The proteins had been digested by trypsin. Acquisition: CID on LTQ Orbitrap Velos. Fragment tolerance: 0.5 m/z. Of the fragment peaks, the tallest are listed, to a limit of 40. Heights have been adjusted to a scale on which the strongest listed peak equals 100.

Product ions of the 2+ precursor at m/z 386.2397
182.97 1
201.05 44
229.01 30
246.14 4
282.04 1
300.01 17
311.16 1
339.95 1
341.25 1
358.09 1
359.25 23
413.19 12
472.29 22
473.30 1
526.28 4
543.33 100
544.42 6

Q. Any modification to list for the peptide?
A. The answer is no.

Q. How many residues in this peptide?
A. 7 residues.

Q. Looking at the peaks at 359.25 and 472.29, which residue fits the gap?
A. Gap: 113.04 | Match: leucine or isoleucine (L/I) | Residue mass: 113.08

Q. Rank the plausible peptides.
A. DIAILAR
Confidence: high, 99%

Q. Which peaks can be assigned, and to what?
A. y5 = 543.33, a2 = 201.05, b2 = 229.01, y3 = 359.25, y4 = 472.29, b3 = 300.01, b4 = 413.19, y5 iso1 = 544.42, y2 = 246.14, y4 iso1 = 473.30

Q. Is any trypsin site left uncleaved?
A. No missed cleavages.

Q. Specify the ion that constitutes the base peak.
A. Identity of m/z 543.33: y5 - the last 5 residues (AILAR), charge 1+.

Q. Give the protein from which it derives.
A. DNA 3'-5' helicase (pcrA, Q600N7, Mesomycoplasma hyopneumoniae), residues 380 to 386.